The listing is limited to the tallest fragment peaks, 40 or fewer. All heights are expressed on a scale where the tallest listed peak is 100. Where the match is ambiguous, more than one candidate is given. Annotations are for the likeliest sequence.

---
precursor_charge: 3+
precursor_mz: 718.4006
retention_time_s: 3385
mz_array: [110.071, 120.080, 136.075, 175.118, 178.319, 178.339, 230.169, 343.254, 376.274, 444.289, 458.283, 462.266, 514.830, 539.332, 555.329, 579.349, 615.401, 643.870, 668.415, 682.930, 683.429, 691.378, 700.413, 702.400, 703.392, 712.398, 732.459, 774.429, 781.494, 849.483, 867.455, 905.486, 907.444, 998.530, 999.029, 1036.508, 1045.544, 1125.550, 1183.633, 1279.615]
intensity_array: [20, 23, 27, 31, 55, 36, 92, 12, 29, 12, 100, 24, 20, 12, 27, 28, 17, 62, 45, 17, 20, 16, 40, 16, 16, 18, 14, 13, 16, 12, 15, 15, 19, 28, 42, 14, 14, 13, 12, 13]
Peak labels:
y1 175.118
y4 462.266
y7 867.455
y9 1125.550
b4++ 458.283
b5++ 514.830
b6++ 579.349
b7++ 643.870
b8++ 700.413
precursor-H2O+++ 712.398
imm. Y 136.075
intact tag 230.169
Peptide: [TMT6plex]-K[TMT6plex]QAELEEIYESSIR
Confidence in the match: very high, 99%
PTMs: a TMT 6/10/11-plex tag on the N-terminus and a TMT 6/10/11-plex tag on K1
Formula: C89[13C]8H159N21[15N]2O31
Theoretical neutral mass: 2152.1781 Da
Explained intensity: 44%
Source protein: Adhesion G protein-coupled receptor E5 (ADGRE5, P48960)
Position in protein: 422-435

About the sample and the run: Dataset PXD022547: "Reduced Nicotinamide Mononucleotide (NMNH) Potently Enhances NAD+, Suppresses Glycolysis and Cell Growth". Source organism: Homo sapiens. Sample details: material: cultured cells. Digestion: trypsin. Precursors were fragmented using HCD; instrument: Orbitrap Fusion Lumos.